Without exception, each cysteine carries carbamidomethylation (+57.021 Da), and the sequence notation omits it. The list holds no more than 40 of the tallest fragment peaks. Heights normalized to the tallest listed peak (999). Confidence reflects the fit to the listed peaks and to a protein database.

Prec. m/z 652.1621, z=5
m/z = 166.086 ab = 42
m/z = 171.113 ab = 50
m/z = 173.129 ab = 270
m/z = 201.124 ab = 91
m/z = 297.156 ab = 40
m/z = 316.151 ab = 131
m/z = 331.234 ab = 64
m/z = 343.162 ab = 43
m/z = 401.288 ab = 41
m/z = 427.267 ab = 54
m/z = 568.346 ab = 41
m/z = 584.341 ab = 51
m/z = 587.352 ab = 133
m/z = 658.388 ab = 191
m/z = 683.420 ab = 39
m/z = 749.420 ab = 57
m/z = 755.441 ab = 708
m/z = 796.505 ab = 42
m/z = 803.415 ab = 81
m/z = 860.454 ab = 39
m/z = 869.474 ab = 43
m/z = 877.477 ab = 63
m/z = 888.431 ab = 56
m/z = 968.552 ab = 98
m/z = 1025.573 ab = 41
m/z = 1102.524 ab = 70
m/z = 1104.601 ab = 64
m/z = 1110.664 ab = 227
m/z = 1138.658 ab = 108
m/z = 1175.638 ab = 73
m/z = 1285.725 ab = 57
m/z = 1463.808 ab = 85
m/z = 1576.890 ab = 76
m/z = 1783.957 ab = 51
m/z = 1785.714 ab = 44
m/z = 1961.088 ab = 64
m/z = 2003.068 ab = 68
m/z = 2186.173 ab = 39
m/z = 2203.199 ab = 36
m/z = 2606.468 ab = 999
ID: SIHKENASRIQAKIIAEAANGPTTPAADRIL (90%)
Modifications: none
Mass error: +1.6 ppm
Intensity explained: 39%
Source protein: Glutamate dehydrogenase (gdh-1, Q23621)
Protein positions: 367-397
Taxon: Caenorhabditis elegans
Observed mass: 3255.774 Da
Peak annotations:
a2+	173.129
b2+	201.124
int(AEAA)	343.162
y3+	401.288
y5+	587.352
y6+	658.388
y7+	755.441
b13+	1463.808
b14+	1576.890
b18+	1961.088
b21-NH3+	2186.173
b21+	2203.199

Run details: Sample from Caenorhabditis elegans. Conditions of this sample: strain: syp-4::ha(ie29); gfp::cosa-1(meIs8); genotype: HA-tagged SYP-4, GFP-tagged COSA-1; material: meiotic nuclei from germline; time: young adult (48 hours after L1); medium: peptone-enriched nematode growth medium with E. coli OP50; treatment: bait: anti-HA antibody (SYP-4::HA); extract: anti-HA immunoprecipitation, in-gel digestion. Enzyme: chymotrypsin.